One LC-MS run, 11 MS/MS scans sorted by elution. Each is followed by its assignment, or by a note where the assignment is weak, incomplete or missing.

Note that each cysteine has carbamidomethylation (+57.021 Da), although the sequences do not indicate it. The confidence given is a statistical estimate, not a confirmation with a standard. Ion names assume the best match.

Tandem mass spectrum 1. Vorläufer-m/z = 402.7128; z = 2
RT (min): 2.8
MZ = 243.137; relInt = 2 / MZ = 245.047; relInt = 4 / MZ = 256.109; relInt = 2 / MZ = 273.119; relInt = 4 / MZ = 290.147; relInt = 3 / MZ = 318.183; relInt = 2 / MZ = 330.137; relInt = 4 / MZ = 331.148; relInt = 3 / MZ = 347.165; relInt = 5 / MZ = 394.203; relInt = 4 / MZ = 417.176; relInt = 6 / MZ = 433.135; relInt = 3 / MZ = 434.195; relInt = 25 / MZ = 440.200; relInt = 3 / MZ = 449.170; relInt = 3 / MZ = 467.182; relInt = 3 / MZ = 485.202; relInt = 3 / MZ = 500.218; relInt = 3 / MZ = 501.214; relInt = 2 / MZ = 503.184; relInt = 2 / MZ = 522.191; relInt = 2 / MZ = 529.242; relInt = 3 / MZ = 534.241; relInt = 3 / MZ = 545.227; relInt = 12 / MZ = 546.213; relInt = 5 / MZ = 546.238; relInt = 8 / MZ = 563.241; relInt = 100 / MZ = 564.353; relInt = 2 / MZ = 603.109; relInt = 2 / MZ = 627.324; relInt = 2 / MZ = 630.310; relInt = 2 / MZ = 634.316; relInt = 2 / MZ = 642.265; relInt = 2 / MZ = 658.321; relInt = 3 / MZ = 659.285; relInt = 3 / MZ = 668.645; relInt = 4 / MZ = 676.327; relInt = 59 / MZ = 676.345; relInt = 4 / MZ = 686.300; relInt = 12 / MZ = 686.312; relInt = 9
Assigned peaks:
mz,ion
290.147,y2
347.165,y3
434.195,y4
563.241,y5
676.327,y6
630.310,b6
273.119,y2-NH3
330.137,y3-NH3
417.176,y4-NH3
545.227,y5-H2O
546.213,y5-NH3
658.321,y6-H2O
394.203,precursor-NH3 2+
Shortlist:
  KIESGDR (confident)
Molecular formula: C32H57N11O13
Bonds covered: 6 of 6
Organism: Caulobacter vibrioides

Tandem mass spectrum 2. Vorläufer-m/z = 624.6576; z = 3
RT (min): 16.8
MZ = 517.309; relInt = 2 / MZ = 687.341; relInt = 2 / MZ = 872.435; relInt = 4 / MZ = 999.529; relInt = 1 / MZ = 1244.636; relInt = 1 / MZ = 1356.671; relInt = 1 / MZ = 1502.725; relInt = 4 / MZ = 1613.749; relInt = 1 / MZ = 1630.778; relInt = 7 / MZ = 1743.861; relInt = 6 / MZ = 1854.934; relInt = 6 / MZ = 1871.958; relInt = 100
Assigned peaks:
mz,ion
517.309,y5
1244.636,y12
687.341,y13 2+
1502.725,y14
1630.778,y15
1743.861,y16
872.435,y16 2+
999.529,b8
1613.749,y15-NH3
1871.958,precursor
Shortlist:
  KIQEETNRPGSDGTALR (probable)
Molecular formula: C76H130N26O29
Bonds covered: 7 of 16
Organism: Caulobacter vibrioides

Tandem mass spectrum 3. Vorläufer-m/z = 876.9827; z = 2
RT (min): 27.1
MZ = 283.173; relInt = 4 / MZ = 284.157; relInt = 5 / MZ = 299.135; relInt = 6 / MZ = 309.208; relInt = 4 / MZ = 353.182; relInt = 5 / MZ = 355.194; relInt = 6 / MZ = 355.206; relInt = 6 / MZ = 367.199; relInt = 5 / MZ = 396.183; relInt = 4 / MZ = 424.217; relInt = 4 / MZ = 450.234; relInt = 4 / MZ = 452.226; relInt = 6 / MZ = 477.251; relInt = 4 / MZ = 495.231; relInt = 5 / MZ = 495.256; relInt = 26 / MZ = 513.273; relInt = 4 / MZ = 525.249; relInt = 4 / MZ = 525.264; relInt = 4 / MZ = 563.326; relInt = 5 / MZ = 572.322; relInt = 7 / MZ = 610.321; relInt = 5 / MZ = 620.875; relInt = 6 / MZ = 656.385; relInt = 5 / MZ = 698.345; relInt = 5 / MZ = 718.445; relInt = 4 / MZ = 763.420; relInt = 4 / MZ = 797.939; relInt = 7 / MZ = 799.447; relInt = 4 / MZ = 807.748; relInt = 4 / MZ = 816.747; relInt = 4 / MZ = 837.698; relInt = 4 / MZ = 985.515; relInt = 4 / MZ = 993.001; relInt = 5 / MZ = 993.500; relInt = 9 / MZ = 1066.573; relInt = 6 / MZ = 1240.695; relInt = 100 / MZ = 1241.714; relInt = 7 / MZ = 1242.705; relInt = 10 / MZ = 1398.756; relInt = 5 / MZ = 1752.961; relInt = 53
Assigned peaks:
mz,ion
572.322,y12 2+
1240.695,y13
656.385,y14 2+
1398.756,y15
797.939,y17 2+
355.194,b4
513.273,b6
610.321,b7
563.326,y12-H2O 2+
424.217,b5-H2O
495.256,b6-H2O
284.157,int. PVS
353.182,int. SAPP
525.264,int. PPATAS
Shortlist:
  GTPVSAPPATASGLSVGKR (probable)
Molecular formula: C75H129N23O25
Bonds covered: 5 of 18
Organism: Caulobacter vibrioides

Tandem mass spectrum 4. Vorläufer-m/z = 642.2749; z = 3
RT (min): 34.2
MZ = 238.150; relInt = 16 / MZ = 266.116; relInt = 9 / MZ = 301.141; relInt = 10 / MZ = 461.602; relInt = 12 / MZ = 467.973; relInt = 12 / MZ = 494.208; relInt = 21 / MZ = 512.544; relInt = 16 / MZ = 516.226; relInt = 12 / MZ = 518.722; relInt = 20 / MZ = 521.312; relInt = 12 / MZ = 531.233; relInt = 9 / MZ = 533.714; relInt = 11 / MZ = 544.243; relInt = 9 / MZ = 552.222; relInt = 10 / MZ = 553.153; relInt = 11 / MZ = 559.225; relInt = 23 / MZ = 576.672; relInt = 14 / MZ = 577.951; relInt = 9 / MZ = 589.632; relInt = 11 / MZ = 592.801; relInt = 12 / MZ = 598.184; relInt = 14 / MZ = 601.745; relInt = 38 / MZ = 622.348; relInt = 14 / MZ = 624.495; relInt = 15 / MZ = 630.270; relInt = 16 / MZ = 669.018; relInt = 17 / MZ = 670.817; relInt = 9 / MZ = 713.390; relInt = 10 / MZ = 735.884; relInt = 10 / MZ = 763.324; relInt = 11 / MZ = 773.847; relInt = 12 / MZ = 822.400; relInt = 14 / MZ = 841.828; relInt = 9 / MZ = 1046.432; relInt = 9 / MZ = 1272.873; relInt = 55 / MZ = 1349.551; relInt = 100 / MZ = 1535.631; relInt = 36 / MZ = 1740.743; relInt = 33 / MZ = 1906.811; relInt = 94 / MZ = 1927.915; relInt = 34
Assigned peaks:
mz,ion
601.745,y11 2+
1349.551,y12
1535.631,y13
559.225,b5-NH3
Shortlist:
  QGGFWFTDHGCSTPDGR (possible)

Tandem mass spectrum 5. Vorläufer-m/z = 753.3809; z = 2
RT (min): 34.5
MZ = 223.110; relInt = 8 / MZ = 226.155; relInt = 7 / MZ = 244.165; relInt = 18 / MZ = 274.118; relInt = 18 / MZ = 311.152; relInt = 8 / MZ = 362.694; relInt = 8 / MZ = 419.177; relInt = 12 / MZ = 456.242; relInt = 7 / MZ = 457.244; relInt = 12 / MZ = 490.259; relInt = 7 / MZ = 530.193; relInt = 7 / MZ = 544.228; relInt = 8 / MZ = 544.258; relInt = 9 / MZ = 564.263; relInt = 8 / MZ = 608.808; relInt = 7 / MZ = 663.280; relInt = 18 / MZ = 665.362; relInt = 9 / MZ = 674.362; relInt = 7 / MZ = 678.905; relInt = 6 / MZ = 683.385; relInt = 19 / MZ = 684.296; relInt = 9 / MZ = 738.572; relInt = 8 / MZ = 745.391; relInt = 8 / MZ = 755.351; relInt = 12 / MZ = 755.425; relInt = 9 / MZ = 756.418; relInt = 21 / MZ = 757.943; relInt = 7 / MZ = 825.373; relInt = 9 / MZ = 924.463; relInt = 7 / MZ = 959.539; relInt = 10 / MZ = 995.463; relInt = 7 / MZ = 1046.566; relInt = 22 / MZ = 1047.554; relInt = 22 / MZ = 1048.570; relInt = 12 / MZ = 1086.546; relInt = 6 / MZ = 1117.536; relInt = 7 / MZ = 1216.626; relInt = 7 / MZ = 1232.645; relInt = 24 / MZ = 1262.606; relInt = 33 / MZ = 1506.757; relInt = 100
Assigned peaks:
mz,ion
244.165,y2
456.242,y4
683.385,y6
959.539,y8
1046.566,y9
1232.645,y10
274.118,b3
1262.606,b11
226.155,y2-H2O
665.362,y6-H2O
Shortlist:
  AMAWSYLARPDPK (confident)
Molecular formula: C69H104N18O18S
Bonds covered: 6 of 12
Organism: Caulobacter vibrioides

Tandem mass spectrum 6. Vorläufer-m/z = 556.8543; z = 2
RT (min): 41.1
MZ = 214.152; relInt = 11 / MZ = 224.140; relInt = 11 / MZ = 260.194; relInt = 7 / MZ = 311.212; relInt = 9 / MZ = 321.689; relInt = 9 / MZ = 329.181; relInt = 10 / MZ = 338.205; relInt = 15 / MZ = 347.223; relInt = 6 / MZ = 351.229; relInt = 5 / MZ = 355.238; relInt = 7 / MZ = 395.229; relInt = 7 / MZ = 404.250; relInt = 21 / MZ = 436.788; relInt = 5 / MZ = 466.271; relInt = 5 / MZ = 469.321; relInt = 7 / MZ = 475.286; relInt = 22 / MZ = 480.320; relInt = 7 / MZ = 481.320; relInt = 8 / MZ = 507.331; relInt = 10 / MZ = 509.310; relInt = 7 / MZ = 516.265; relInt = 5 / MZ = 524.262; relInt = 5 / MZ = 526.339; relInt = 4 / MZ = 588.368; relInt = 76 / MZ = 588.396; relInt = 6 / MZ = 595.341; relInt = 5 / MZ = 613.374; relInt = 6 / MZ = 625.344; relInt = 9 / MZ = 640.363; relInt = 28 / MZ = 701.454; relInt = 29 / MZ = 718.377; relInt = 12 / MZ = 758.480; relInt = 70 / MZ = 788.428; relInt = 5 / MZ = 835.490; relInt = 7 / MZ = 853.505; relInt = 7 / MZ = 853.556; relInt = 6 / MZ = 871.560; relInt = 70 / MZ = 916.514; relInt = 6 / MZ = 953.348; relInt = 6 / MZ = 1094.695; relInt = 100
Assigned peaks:
mz,ion
260.194,y2
347.223,y3
404.250,y4
475.286,y5
588.368,y6
701.454,y7
351.229,y7 2+
758.480,y8
871.560,y9
355.238,b3
853.505,b9
853.556,y9-H2O
224.140,b2-H2O
338.205,b3-NH3
395.229,b4-NH3
507.331,b5-H2O
835.490,b9-H2O
214.152,a2
Shortlist:
  QILGILAGSIK (confident)
Molecular formula: C51H93N13O14
Bonds covered: 8 of 10
Organism: Caulobacter vibrioides
Probably mixed in: KAEFIEVVLPDAPLK, 3+, precursor 556.99. Ions: b3 329.181, y6 640.363, b6 718.377, b8 916.514

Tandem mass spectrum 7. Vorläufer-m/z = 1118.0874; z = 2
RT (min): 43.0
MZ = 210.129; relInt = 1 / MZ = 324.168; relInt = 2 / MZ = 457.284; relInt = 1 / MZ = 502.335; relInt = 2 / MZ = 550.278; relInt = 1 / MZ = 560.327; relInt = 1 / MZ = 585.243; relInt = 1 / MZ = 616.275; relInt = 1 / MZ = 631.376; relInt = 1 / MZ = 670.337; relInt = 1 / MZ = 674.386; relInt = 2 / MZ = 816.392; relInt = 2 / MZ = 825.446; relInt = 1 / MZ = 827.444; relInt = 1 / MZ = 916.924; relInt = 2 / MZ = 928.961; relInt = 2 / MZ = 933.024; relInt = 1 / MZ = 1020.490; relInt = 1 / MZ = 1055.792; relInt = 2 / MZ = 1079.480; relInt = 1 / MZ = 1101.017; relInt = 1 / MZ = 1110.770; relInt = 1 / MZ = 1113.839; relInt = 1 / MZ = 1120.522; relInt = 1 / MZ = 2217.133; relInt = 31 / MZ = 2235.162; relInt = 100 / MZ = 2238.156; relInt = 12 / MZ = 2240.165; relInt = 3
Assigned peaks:
mz,ion
502.335,y4
631.376,y5
825.446,y14 2+
816.392,b7
1020.490,b9
2235.162,precursor
Shortlist:
  QGWLTTEGFLDKIDENLKK (probable)
Molecular formula: C101H159N25O32
Bonds covered: 5 of 18
Organism: Caulobacter vibrioides

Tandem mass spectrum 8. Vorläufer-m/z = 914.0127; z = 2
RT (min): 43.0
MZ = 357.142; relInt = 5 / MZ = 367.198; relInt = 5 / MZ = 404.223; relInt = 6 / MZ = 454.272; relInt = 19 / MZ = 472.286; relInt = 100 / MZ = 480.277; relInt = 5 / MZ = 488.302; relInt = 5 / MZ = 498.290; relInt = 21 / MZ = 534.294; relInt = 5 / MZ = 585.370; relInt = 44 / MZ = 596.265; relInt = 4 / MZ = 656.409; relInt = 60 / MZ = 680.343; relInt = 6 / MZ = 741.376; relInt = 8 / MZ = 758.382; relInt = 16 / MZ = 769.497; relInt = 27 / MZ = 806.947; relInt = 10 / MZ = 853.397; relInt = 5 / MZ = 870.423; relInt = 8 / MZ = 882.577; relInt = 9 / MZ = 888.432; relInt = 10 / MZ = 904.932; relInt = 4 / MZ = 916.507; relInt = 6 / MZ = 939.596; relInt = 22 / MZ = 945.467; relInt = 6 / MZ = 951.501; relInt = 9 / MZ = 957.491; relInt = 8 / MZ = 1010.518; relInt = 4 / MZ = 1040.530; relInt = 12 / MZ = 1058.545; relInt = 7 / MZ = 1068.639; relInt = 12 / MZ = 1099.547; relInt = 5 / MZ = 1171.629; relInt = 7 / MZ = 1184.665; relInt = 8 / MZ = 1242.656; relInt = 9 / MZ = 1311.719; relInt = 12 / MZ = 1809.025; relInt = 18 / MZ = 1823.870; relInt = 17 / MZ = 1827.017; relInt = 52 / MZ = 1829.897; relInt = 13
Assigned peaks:
mz,ion
472.286,y4
585.370,y5
656.409,y6
769.497,y7
882.577,y8
939.596,y9
1068.639,y10
1311.719,y12
806.947,y15 2+
888.432,b8
1058.545,b10
1171.629,b11
1242.656,b12
454.272,y4-H2O
498.290,b5-H2O
741.376,b7-H2O
870.423,b8-H2O
1040.530,b10-H2O
1827.017,precursor
Shortlist:
  TLTSLQDEGLIALPTVR (confident)
Molecular formula: C80H139N21O27
Bonds covered: 9 of 16
Organism: Caulobacter vibrioides

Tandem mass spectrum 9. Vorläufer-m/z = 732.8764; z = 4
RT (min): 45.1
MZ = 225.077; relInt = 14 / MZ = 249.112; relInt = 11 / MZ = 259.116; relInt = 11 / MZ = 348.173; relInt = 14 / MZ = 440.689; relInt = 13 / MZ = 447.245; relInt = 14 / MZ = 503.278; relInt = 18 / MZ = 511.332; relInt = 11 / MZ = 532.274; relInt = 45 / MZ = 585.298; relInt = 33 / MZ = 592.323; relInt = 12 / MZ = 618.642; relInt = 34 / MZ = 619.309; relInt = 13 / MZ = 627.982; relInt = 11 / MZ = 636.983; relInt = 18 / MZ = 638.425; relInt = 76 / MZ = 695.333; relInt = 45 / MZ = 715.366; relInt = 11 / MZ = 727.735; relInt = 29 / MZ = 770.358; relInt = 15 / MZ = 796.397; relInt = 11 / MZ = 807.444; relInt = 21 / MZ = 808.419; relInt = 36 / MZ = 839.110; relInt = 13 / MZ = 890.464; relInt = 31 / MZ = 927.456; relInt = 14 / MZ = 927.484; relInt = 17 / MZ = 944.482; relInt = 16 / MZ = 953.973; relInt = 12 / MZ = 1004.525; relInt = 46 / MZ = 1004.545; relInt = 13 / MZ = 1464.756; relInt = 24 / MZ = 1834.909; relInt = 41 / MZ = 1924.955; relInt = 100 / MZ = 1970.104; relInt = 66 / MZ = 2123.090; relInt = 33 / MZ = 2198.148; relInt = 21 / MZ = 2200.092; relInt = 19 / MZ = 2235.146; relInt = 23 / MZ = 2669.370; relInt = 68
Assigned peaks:
mz,ion
532.274,y4
695.333,y5
348.173,y5 2+
808.419,y6
1004.545,y8
2669.370,y23
890.464,y23 3+
927.456,b16 2+
618.642,b16 3+
1924.955,b17
715.366,y13-H2O 2+
953.973,b17-H2O 2+
Shortlist:
  VCHSLHAYFIRPGDVTAPVLYEVER (probable)
Molecular formula: C133H202N36O37S
Bonds covered: 6 of 24
Organism: Caulobacter vibrioides

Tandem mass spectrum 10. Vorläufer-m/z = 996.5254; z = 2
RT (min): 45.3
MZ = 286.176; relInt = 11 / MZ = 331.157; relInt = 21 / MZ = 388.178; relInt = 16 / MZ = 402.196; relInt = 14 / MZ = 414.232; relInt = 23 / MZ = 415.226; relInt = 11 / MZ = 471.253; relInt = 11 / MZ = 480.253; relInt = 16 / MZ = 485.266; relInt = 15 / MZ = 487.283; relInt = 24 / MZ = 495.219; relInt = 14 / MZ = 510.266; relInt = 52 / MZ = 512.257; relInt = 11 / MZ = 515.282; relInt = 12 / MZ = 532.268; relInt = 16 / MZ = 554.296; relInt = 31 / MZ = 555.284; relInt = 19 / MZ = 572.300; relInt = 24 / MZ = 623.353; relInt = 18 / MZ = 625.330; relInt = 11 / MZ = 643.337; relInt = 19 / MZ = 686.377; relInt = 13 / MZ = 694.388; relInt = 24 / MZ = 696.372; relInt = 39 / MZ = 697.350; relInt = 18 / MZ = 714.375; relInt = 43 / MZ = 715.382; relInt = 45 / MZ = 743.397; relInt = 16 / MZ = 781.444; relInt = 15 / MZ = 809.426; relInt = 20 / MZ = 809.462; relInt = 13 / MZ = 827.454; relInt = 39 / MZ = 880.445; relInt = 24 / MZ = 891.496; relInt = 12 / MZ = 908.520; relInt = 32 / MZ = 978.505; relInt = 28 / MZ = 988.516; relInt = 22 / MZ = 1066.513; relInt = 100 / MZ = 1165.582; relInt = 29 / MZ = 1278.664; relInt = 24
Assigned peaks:
mz,ion
510.266,y4
623.353,y5
694.388,y6
809.426,y7
880.445,y8
1066.513,y10
1165.582,y11
1278.664,y12
286.176,b3
414.232,b4
515.282,b5
572.300,b6
643.337,b7
714.375,b8
827.454,b9
554.296,b6-H2O
555.284,b6-NH3
625.330,b7-H2O
696.372,b8-H2O
697.350,b8-NH3
809.462,b9-H2O
908.520,b10-H2O
487.283,a5
686.377,a8
388.178,int. TQTG
Shortlist:
  ALTQTGAALVADADALTSFR (confident)
Molecular formula: C86H142N24O30
Bonds covered: 13 of 19
Organism: Caulobacter vibrioides

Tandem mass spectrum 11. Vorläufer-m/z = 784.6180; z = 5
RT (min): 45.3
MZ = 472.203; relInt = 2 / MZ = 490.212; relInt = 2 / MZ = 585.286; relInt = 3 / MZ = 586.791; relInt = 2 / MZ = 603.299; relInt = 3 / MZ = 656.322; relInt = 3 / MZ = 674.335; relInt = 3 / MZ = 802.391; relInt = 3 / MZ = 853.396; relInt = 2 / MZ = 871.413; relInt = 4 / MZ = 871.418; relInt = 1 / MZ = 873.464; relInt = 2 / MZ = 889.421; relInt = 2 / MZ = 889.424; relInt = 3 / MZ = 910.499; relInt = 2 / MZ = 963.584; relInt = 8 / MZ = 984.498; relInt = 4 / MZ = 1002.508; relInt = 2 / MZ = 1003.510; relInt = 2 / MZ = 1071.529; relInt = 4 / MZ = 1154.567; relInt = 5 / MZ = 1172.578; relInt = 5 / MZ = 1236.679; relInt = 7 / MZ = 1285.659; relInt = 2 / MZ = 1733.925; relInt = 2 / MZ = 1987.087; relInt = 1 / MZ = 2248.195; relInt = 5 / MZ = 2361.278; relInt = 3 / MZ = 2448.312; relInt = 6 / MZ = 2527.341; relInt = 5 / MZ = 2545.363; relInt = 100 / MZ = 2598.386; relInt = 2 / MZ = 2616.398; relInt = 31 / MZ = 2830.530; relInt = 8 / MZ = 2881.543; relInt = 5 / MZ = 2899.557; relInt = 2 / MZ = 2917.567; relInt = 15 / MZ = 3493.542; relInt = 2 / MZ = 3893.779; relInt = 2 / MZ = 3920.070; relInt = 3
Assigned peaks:
mz,ion
963.584,y8
1236.679,y11
1733.925,y16
1987.087,y18
2248.195,y20
2361.278,y21
2448.312,y22
2545.363,y23
2616.398,y24
910.499,y25 3+
2830.530,y26
2917.567,y27
490.212,b5
603.299,b6
674.335,b7
802.391,b8
889.424,b9
1002.508,b10
2527.341,y23-H2O
2598.386,y24-H2O
2899.557,y27-H2O
472.203,b5-H2O
585.286,b6-H2O
656.322,b7-H2O
871.418,b9-H2O
984.498,b10-H2O
1071.529,b11-H2O
1172.578,b12-H2O
1285.659,b13-H2O
Shortlist:
  TGTTELAQSLSTLAPSINFPRPAITDGTDHIRPATLR (probable)
Molecular formula: C170H280N50O56
Bonds covered: 17 of 36
Organism: Caulobacter vibrioides

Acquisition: Taxon: Caulobacter vibrioides NA1000. Experimental condition: strain: NA1000; material: whole cells. Enzyme used for proteolysis: trypsin. Tandem mass spectra were obtained on timsTOF Pro.